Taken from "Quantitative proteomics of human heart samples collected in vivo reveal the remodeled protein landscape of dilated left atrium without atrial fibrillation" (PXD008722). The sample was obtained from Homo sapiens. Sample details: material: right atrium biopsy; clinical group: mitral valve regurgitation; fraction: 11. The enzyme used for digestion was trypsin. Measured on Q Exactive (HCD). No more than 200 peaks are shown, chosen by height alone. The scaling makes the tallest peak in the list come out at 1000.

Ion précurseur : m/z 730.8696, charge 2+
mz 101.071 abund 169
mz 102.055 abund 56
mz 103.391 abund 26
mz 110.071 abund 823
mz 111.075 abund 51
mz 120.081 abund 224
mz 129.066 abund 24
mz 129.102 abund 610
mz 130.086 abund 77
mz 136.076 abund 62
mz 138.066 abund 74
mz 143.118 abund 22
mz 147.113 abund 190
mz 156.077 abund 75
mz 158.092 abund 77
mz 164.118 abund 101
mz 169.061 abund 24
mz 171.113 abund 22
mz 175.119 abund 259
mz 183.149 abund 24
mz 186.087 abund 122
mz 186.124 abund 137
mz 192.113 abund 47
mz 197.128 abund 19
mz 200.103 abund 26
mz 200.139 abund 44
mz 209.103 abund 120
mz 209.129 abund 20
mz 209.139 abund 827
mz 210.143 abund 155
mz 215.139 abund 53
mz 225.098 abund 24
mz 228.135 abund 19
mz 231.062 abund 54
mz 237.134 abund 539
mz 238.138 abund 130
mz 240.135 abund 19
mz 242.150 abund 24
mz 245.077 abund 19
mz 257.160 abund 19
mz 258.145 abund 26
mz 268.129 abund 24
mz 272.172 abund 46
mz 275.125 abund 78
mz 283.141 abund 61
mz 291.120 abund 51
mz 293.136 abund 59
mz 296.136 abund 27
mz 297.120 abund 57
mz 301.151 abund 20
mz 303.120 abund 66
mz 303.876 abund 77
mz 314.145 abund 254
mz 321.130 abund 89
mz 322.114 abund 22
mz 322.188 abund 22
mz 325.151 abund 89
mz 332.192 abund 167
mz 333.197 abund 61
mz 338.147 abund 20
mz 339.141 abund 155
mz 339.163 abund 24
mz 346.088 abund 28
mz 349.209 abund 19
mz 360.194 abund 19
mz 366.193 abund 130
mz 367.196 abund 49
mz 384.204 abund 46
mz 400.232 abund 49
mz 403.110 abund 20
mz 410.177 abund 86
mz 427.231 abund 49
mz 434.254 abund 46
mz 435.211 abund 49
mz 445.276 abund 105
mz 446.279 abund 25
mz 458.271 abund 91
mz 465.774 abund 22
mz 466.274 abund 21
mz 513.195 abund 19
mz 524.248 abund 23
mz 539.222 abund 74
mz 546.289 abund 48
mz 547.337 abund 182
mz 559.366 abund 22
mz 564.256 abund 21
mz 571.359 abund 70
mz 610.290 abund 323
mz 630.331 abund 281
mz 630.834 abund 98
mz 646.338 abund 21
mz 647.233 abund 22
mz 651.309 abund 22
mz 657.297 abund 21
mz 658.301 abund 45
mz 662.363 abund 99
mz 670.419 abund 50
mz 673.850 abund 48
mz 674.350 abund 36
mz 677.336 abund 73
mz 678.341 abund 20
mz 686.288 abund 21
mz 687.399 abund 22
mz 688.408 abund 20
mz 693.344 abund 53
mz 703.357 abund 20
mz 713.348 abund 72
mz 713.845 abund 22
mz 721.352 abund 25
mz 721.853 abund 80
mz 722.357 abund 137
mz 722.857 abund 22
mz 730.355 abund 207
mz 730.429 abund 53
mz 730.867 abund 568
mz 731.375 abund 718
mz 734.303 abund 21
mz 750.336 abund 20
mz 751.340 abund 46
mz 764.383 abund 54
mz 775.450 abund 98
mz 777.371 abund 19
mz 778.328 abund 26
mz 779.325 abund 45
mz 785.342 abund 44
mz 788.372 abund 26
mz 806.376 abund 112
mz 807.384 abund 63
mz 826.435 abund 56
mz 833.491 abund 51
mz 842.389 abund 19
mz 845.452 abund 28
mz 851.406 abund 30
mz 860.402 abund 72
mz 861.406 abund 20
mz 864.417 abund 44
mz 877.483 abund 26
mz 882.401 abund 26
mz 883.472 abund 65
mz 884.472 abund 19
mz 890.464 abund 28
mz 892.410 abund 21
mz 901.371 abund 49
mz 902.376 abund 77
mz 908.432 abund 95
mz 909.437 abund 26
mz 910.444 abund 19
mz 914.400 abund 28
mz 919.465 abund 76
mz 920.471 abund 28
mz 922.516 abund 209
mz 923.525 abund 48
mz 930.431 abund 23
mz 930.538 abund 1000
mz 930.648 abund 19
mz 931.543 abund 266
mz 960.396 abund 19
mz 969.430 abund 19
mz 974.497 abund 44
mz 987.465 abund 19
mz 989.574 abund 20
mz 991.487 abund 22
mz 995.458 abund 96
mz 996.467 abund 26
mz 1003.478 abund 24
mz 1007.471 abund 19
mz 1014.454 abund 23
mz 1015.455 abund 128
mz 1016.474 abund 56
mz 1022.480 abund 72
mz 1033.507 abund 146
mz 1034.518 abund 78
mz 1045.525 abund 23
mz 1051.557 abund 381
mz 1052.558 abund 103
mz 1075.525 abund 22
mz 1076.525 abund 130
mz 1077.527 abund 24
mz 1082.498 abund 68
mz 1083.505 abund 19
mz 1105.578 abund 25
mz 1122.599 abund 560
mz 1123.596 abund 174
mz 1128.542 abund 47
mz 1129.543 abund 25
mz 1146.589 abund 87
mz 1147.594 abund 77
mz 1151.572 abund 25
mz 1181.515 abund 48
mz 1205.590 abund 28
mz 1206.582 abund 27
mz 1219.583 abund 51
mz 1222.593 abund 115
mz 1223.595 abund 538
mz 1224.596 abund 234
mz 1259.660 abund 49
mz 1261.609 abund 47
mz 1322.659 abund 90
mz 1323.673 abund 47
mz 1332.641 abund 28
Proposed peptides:
* NSHAEFLDIMKR, 0.99
Elemental formula: C63H101N19O19S; Calculated mass: 1459.7242 Da; Mass error: +0.3 ppm; Intensity explained: 32%; From protein: Deoxyribonuclease TATDN1 (TATDN1, Q6P1N9); Observed mass: 1459.725 Da; Stretches of unproven order: M10-K11
Fragment matches: 102.055 -> imm. E | 110.071 -> imm. H | 111.075 -> imm. H isotope | 120.081 -> imm. F | 158.092 -> y(1)-NH3 | 175.119 -> y(1) | 296.136 -> internal-SHA | 321.130 -> b(3)-H2O | 322.114 -> b(3)-NH3 | 338.147 -> internal-HAE | 339.141 -> b(3) | 410.177 -> b(4) | 434.254 -> y(3) | 539.222 -> b(5) | 547.337 -> y(4) | 630.331 -> y(10)++ | 630.834 -> y(10)++ isotope | 662.363 -> y(5) | 673.850 -> y(11)++ | 674.350 -> y(11)++ isotope | 686.288 -> b(6) | 722.357 -> precursor-NH3++ | 722.857 -> precursor-NH3++ isotope | 730.867 -> precursor++ | 731.375 -> precursor++ isotope | 775.450 -> y(6) | 914.400 -> b(8) | 922.516 -> y(7) | 923.525 -> y(7) isotope | 1051.557 -> y(8) | 1052.558 -> y(8) isotope | 1105.578 -> y(9)-NH3 | 1122.599 -> y(9) | 1123.596 -> y(9) isotope | 1259.660 -> y(10)